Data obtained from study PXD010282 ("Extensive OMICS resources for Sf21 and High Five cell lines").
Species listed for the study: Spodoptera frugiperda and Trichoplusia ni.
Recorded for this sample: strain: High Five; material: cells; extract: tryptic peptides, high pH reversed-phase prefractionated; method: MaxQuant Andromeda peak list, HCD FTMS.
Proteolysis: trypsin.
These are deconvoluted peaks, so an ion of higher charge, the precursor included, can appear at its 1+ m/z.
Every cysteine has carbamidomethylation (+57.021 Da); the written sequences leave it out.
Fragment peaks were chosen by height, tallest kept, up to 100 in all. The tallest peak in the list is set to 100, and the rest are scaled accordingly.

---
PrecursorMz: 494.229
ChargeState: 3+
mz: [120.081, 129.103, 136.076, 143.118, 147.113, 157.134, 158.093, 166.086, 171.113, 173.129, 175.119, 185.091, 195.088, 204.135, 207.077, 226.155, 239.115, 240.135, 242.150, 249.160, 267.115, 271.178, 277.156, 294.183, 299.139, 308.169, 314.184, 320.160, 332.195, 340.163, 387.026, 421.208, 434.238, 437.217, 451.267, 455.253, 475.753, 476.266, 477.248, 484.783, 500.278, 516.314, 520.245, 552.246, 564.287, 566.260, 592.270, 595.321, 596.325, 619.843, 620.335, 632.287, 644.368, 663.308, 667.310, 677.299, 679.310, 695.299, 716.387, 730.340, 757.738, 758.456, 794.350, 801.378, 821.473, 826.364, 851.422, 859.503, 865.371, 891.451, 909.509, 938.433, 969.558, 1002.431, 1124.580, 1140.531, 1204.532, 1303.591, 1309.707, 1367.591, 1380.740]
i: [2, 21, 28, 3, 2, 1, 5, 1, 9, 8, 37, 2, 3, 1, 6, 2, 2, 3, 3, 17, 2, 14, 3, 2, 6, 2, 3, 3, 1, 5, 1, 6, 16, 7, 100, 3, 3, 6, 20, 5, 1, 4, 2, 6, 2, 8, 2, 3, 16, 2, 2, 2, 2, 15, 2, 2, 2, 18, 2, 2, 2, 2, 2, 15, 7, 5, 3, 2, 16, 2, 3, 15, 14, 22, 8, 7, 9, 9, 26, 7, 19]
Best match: LYTTHADDM[Oxidation]LER
Estimated confidence: 99%
Not ruled out: none in contention
Formula: C62H97N17O23S; Monoisotopic mass: 1479.6664 Da; Intensity explained: 32%; Bond coverage: 9 of 11; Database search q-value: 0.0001; Neutral mass: 1479.665 Da; Order not fixed by the main ion series: M9-E11
Annotated peaks:
  175.119 y1
  564.287 y4
  679.310 y5
  340.163 y5²⁺
  794.350 y6
  865.371 y7
  1002.431 y8
  552.246 y9²⁺
  1204.532 y10
  1367.591 y11
  277.156 b2
  158.093 y1-NH3
  730.340 y6-CH4SO
  801.378 y7-CH4SO
  938.433 y8-CH4SO
  520.245 y9-CH4SO²⁺
  1140.531 y10-CH4SO
  1303.591 y11-CH4SO
  249.160 a2
  136.076 Y immonium